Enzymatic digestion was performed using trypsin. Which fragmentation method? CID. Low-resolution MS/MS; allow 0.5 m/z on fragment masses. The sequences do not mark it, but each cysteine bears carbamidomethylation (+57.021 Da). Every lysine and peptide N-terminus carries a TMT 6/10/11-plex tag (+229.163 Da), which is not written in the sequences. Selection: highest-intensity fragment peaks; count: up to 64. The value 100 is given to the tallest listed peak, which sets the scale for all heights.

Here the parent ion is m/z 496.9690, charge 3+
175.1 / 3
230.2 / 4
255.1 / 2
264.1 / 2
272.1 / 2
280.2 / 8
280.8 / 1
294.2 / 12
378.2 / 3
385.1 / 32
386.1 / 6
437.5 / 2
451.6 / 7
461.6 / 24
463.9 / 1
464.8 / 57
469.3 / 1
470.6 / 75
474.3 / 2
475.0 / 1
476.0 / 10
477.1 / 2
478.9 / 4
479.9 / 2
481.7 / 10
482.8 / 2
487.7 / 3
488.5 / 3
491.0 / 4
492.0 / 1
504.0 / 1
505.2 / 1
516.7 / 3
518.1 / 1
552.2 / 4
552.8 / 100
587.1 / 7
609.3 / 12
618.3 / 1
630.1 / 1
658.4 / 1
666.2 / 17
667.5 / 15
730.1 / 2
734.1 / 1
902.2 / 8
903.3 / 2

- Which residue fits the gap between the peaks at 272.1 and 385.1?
  With a residue mass of 113.1, leucine or isoleucine (L/I) matches the gap of 113.0.

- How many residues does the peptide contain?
  The peptide is 9 residues long.

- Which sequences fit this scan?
  KPAFSDLPR [0.99]

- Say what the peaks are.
  175.1	y1
272.1	y2
294.2	y5++ or b1++
378.2	b3++
385.1	y3
386.1	y3 isotope
491.0	p-H2O+++
552.8	b6++
609.3	b7++
666.2	b2-H2O
902.2	y8
903.3	y8 isotope